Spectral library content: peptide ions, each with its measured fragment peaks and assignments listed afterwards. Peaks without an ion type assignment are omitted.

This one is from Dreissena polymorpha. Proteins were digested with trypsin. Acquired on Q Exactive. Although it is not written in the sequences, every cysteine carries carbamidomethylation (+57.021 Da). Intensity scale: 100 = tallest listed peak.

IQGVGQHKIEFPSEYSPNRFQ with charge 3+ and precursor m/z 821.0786
185.092, 11 = internal-PS
186.088, 9 = internal-QG
225.123, 19 = b2-17
242.150, 41 = b2
266.161, 15 = internal-HK
296.124, 10 = internal-PSE-18
299.171, 33 = b3
314.134, 12 = internal-PSE
331.173, 10 = y5^2
451.243, 15 = internal-GQHK
612.788, 14 = y10^2
644.316, 9 = y5-17
661.340, 76 = y5
748.373, 70 = y6
848.475, 13 = b8
911.436, 73 = y7
940.463, 9 = b17-18^2
1040.472, 27 = y8
1090.598, 16 = b10
1110.547, 19 = y19^2
1127.511, 48 = y9
1207.552, 8 = y10-17
1224.562, 100 = y10
1237.661, 22 = b11
1371.641, 24 = y11
1500.675, 15 = y12
1613.738, 18 = y13
1741.869, 9 = y14
Posterior probability: 99%

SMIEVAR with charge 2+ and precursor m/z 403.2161
60.045, 5 = a1
72.081, 35 = immonium V
84.045, 5 = immonium E-18
86.097, 100 = immonium L/I
102.055, 4 = immonium E
104.053, 7 = immonium M
112.087, 4 = immonium R-17
158.093, 7 = y1-17
175.119, 47 = y1
191.085, 62 = a2
215.140, 8 = internal-IE-28
219.080, 23 = b2
229.131, 11 = y2-17
243.134, 14 = internal-IE
246.155, 10 = y2
294.180, 4 = y5^2
328.198, 2 = y3-17
342.202, 4 = internal-IEV
345.224, 26 = y3
456.255, 5 = y4-18
474.266, 47 = y4
587.350, 65 = y5
Posterior probability: 95%